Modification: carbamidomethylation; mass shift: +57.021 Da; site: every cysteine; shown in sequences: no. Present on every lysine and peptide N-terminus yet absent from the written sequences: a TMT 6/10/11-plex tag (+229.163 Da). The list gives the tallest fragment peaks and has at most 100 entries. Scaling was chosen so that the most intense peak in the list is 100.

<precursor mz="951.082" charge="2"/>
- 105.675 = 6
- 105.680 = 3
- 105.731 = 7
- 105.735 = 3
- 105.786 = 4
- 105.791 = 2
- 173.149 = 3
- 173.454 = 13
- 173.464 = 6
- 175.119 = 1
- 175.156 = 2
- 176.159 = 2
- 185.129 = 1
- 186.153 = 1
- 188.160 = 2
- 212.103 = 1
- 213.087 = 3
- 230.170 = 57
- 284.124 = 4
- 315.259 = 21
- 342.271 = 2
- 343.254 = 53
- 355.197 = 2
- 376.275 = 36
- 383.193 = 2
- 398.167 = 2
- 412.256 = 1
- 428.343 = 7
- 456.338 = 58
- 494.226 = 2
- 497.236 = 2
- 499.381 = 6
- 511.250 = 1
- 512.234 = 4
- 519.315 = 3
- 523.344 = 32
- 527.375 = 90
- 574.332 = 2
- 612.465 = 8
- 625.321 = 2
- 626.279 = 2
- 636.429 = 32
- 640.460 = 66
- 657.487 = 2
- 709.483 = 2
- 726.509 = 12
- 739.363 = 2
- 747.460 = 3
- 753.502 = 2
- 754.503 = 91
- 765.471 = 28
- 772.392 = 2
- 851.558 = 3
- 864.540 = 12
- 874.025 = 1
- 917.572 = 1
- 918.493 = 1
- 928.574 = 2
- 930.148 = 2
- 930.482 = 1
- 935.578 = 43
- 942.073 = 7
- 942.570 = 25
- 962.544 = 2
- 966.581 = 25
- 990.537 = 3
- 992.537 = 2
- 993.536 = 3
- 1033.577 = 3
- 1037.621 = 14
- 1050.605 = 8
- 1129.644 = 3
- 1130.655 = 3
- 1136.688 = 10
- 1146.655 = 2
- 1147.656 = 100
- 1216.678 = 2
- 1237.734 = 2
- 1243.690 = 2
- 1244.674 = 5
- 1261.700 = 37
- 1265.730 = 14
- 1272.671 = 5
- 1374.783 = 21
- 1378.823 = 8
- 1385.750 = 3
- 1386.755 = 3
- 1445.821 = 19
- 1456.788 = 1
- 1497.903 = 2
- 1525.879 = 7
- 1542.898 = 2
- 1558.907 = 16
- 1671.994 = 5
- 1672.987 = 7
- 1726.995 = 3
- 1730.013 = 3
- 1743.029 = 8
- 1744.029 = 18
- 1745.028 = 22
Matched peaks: y1+ +K at 376.28, y2+ +F at 523.34, y3+ +L at 636.43, y4+ +E at 765.47, y5+ +V at 864.54, y6+ +A at 935.58, y7+ +D at 1050.61, y8+ +P at 1147.66, y8++ at 574.33, y9+ +N at 1261.70, y10+ +L at 1374.78, y11+ +A at 1445.82, y12+ +L at 1558.91, b1+ +L at 343.25, b2+ +L at 456.34, b3+ +A at 527.38, b4+ +L at 640.46, b5+ +N at 754.50, b6+ +P at 851.56, b7+ +D at 966.58, b8+ +A at 1037.62, b9+ +V at 1136.69, b10+ +E at 1265.73, b11+ +L at 1378.82, b12+ +F at 1525.88, y4-H2O+ at 747.46, y6-H2O+ at 917.57, y7-NH3+ at 1033.58, y8-H2O+ at 1129.64, y9-H2O+ at 1243.69, y9-NH3+ at 1244.67, a1+ at 315.26, a2+ at 428.34, a3+ at 499.38, a4+ at 612.47, a5+ at 726.51, a10+ at 1237.73, prec-H2O++ at 942.07, prec-NH3++ at 942.57, int(LA) at 185.13, int(NP) at 212.10, int(PD) at 213.09, int(PDA) at 284.12, int(PDAV) at 383.19, int(NPDA) at 398.17, int(LALN) at 412.26, int(PDAVE) at 512.23, int(PDAVEL) at 625.32, intact tag at 230.17, y8-H2O+ M+1 at 1130.66
ID: LLALNPDAVELFK
Est. probability: 99%
Other contenders: none found
PTMs: only the fixed ones
Intensity explained: 85%
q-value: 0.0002
From protein: Ubiquitin-associated domain-containing protein 1 (UBAC1, Q9BSL1)
Protein's organism: Homo sapiens
Observed mass: 1900.149 Da

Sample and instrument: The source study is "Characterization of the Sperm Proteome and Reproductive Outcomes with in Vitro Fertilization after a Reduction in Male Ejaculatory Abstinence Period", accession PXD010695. The sample comes from Homo sapiens. Conditions of this sample: material: sperm from semen; clinical group: normal. Proteolytic enzyme: trypsin. Note that the data were acquired on Orbitrap Fusion with HCD fragmentation.